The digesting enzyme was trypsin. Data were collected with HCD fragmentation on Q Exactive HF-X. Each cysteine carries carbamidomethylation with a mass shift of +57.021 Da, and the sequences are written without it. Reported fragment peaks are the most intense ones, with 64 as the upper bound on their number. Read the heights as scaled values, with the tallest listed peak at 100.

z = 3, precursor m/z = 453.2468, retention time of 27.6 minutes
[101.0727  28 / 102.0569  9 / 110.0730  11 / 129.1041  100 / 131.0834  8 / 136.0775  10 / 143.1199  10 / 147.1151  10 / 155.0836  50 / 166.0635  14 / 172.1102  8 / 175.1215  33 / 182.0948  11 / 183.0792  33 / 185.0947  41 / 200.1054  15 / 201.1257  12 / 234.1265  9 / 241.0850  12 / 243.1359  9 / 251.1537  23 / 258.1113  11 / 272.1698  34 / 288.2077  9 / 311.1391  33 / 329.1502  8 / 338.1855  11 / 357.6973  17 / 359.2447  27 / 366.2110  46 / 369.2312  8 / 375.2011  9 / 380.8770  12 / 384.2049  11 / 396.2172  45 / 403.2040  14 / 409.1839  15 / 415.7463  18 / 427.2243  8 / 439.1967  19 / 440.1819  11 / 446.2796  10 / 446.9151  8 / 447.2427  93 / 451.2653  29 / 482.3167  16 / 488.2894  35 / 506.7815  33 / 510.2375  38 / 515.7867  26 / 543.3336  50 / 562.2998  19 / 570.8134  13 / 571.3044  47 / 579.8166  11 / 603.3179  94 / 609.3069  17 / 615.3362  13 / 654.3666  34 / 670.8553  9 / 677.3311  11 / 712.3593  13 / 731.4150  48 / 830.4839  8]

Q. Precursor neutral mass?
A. (m/z − 1.00728) × 3 = 1356.719 Da.

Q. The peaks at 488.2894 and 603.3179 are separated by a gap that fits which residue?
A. A difference of 115.0285 is observed; it matches aspartate (D), residue mass 115.0269.

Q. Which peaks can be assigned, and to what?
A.
  603.32 y5
  447.24 prec-18^3
  731.42 y6
  571.30 y10-17^2
  366.21 y6^2
  510.24 b5-18
  488.29 y4
  506.78 y9-18^2
  175.12 y1
  183.08 b2-17
  311.14 b3-17
  451.27 y8^2
  101.07 a1
  359.24 y3
  515.79 y9^2
  439.20 b4-18
  415.75 y7^2
  609.31 b6-18
  357.70 y6-17^2
  200.11 b2
  570.81 y10-18^2
  615.34 y11^2
  182.09 b2-18
  440.18 b4-17
  579.82 y10^2
  258.11 internal QE
  288.21 y2
  102.06 immonium E
  830.48 y7
  329.15 internal AQE
  172.11 a2

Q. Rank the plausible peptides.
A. QAQEAVKDEAIR
Match confidence: 99%
Close rivals: none in contention

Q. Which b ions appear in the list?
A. b2.

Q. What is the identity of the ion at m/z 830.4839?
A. m/z: 830.4839 | Ion: y7 | Description: the last 7 residues (VKDEAIR), charge 1+

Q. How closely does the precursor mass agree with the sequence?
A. Theory gives m/z 453.2405; the error is then +13.8 ppm.